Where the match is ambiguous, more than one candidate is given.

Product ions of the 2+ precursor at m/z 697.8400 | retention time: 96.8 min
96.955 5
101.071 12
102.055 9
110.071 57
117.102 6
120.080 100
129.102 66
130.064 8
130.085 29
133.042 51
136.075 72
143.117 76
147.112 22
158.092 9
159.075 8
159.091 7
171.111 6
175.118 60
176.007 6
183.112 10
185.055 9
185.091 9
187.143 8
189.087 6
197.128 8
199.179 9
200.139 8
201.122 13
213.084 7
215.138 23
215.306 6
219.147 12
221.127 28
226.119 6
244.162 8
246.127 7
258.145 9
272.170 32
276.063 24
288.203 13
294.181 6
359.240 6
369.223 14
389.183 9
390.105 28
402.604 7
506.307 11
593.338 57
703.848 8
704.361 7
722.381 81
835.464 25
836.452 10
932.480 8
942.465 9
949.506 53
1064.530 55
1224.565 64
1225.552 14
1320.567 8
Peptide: AVC(+57.02)DNLESFALR [99%]
Calculated monoisotopic mass: 1393.6660 Da | Precursor mass error: -0.4 ppm | Bond coverage: 10 of 11 | Precursor neutral mass: 1393.665 Da
Fragment ions: 102.055 = imm. E, 120.080 = imm. F, 133.042 = imm. C(cam), 143.117 = a2, 158.092 = y1-NH3, 171.111 = b2, 175.118 = y1, 276.063 = internal-C(+57.02)D, 288.203 = y2, 359.240 = y3, 390.105 = internal-C(+57.02)DN, 506.307 = y4, 593.338 = y5, 722.381 = y6, 835.464 = y7, 932.480 = y8-NH3, 949.506 = y8, 1064.530 = y9, 1224.565 = y10

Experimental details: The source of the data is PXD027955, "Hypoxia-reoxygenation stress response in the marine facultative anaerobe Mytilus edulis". Sampled organism(s): Mytilus edulis. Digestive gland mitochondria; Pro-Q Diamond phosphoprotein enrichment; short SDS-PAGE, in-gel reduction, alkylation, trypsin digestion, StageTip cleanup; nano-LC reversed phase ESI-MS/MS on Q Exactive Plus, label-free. Recorded for this sample: material: digestive gland mitochondria; extract: phosphoprotein enrichment; treatment: normoxic control. Proteins were digested with trypsin.